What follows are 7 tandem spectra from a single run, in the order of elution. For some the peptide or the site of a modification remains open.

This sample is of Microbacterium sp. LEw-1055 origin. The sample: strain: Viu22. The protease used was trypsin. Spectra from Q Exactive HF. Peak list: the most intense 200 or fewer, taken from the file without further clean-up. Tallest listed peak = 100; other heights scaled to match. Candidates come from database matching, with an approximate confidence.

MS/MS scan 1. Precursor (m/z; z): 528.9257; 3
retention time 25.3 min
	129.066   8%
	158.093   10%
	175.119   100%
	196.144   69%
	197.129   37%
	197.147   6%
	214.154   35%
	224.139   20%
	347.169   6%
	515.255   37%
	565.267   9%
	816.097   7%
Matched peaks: 129.066 -> int. AG | 158.093 -> y1-NH3 | 175.119 -> y1 | 214.154 -> a2 | 224.139 -> b2-H2O | 347.169 -> y3 | 515.255 -> y5 | 565.267 -> y10(2+)
Putative peptide: QLVDAEREEPAGDR
Confidence: fairly confident
Other contenders: n/a
Molecular formula: C64H105N21O26; Residues the ladder does not order: Q1-D4, A5-E9, P10-A11, G12-D13

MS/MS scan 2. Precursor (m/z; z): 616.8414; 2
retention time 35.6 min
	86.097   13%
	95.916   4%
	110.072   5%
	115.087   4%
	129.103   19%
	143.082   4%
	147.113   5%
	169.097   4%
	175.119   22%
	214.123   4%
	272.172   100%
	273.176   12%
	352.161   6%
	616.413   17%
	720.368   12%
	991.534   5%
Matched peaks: 86.097 -> imm L/I | 110.072 -> imm H | 115.087 -> a2 | 143.082 -> b2 | 169.097 -> int. PA | 175.119 -> y1 | 272.172 -> y2 | 273.176 -> y2+i | 352.161 -> int. HVD | 991.534 -> y9
Putative peptide: AAVPASIHVDPR
Confidence: fairly confident
Other contenders: n/a
Molecular formula: C54H89N17O16; Residues the ladder does not order: P4-D10

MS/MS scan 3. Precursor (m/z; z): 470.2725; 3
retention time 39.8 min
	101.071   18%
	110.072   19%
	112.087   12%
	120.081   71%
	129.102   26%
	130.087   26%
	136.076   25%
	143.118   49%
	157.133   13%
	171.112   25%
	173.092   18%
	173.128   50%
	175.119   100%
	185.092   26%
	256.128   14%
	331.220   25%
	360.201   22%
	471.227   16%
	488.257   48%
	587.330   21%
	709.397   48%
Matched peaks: 101.071 -> imm Q | 112.087 -> imm R-NH3 | 173.092 -> a2 | 175.119 -> y1 | 360.201 -> y3 | 488.257 -> y4 | 587.330 -> y5 | 709.397 -> b7
Putative peptide: AERLPAALVQGQR
Confidence: fairly confident
Other contenders: n/a
Molecular formula: C60H105N21O18; Residues the ladder does not order: A1-A7, G11-Q12

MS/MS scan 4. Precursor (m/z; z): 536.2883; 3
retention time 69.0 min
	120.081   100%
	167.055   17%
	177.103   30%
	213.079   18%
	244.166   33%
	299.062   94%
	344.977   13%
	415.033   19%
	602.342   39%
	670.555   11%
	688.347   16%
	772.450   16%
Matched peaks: 120.081 -> imm F | 244.166 -> y2 | 602.342 -> b6 | 688.347 -> y7 | 772.450 -> b8
Putative peptide: RFLGAGIGFGGGC[Carbamidomethyl]LPK
Confidence: fairly confident
Other contenders: n/a
Molecular formula: C73H115N21O18S; Residues the ladder does not order: R1-G6, I7-G8, G10-L14, P15-K16

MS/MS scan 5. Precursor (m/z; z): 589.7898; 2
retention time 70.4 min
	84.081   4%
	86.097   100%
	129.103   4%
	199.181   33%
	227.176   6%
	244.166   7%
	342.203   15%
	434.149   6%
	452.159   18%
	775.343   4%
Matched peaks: 84.081 -> imm K-NH3 | 86.097 -> imm L/I | 129.103 -> y1-H2O | 244.166 -> y2
Putative peptide: KLYDDDQGPK
Confidence: tentative
Other contenders: n/a

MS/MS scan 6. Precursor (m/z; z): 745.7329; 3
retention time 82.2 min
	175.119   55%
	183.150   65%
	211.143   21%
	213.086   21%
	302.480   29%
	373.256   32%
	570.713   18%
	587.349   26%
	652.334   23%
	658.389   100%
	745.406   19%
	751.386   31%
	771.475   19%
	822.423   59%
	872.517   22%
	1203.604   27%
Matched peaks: 175.119 -> y1 | 183.150 -> int. PI-CO | 211.143 -> int. PI | 373.256 -> y3 | 587.349 -> y5 | 658.389 -> y6 | 751.386 -> b7 | 771.475 -> y7 | 822.423 -> b8 | 872.517 -> y8 | 1203.604 -> y11
Putative peptide: APQAHFVAPITDDTLAVDVVR
Confidence: fairly confident
Other contenders: n/a
Molecular formula: C100H159N27O31; Residues the ladder does not order: A1-V7, P9-I10, T11-D13, V17-D18

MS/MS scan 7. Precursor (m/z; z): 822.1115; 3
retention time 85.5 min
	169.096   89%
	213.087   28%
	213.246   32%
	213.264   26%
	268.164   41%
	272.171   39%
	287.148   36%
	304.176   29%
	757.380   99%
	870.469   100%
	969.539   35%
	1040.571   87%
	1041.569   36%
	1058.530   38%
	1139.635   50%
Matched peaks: 169.096 -> int. PA | 213.087 -> int. PD | 268.164 -> int. PAV | 272.171 -> y2 | 287.148 -> b2-NH3 | 304.176 -> b2 | 757.380 -> y6 | 870.469 -> y7 | 969.539 -> y8 | 1040.571 -> y9 | 1041.569 -> y9+i | 1058.530 -> b9 | 1139.635 -> y10
Putative peptide: FRPTTKPDDPAVVAVIEENLPR
Confidence: fairly confident
Other contenders: n/a
Molecular formula: C110H178N30O34; Residues the ladder does not order: F1-R2, P3-D9, P10-V12, E17-L20, P21-R22